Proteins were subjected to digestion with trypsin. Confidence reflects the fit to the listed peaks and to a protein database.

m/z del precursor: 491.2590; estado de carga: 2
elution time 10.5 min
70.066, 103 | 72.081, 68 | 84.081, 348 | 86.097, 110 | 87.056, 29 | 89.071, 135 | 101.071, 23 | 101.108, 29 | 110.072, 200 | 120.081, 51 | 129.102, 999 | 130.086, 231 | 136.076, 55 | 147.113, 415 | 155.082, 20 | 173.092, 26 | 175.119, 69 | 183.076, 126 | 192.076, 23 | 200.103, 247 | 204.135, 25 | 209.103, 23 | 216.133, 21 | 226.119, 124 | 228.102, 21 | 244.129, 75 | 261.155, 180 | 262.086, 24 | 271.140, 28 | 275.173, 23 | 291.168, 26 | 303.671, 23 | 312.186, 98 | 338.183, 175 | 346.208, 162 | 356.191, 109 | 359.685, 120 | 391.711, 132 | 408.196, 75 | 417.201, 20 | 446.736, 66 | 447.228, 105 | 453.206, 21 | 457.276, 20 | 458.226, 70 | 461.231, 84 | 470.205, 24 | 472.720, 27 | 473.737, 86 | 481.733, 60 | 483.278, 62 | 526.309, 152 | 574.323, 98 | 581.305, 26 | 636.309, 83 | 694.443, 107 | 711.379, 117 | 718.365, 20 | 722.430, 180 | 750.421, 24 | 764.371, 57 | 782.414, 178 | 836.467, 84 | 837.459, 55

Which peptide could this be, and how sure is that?
AQAHIDAGAK
Confidence: 99%

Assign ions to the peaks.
{"147.113": "y1", "275.173": "y3", "346.208": "y4", "461.231": "y5", "574.323": "y6", "711.379": "y7", "356.191": "y7++", "782.414": "y8", "391.711": "y8++", "200.103": "b2", "271.140": "b3", "408.196": "b4", "636.309": "b6", "764.371": "b8", "129.102": "y1-H2O", "130.086": "y1-NH3", "446.736": "y9-H2O++", "447.228": "y9-NH3++", "183.076": "b2-NH3", "209.103": "int. AH", "84.081": "immonium K-NH3", "86.097": "immonium L/I", "101.071": "immonium Q", "101.108": "immonium K", "110.072": "immonium H"}

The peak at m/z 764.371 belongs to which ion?
The ion b8 accounts for m/z 764.371: the first 8 residues (AQAHIDAG), charge 1+.